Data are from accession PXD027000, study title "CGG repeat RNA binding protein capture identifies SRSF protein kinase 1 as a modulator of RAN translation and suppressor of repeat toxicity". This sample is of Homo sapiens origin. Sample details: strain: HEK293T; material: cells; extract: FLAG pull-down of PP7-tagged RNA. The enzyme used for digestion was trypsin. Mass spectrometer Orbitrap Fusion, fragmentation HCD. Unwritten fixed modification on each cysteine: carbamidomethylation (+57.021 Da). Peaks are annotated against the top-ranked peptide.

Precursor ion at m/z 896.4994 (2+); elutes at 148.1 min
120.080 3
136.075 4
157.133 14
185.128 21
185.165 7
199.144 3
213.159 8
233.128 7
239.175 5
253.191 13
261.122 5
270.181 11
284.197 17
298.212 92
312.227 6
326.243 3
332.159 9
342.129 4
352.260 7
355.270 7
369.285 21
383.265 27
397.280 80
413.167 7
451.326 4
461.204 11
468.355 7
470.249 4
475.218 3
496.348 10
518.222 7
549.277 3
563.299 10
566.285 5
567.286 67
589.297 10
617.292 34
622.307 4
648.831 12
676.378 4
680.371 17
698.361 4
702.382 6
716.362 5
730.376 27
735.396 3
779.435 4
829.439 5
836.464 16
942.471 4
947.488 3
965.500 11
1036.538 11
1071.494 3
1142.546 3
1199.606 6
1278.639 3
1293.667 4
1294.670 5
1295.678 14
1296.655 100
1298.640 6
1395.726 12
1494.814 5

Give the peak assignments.
mz,ion
567.286,y5
680.371,y6
779.435,y7
836.464,y8
965.500,y9
1036.538,y10
1199.606,y11
1296.655,y12
648.831,y12²⁺
1395.726,y13
698.361,y13²⁺
185.128,b2
298.212,b3
397.280,b4
496.348,b5
549.277,y5-H2O
947.488,y9-H2O
1278.639,y12-H2O
157.133,a2
369.285,a4
468.355,a5
185.165,internal IV-CO
199.144,internal VV
213.159,internal IV
233.128,internal PY-CO
261.122,internal PY
270.181,internal GVI
312.227,internal IVV
326.243,internal LIV
332.159,internal PYA
342.129,internal PDE
413.167,internal PDEA
461.204,internal PYAE
518.222,internal PYAEG
617.292,internal PYAEGV
136.075,imm. Y

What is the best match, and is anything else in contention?
ALIVVPYAEGVIPDEAK(+8), probability 99%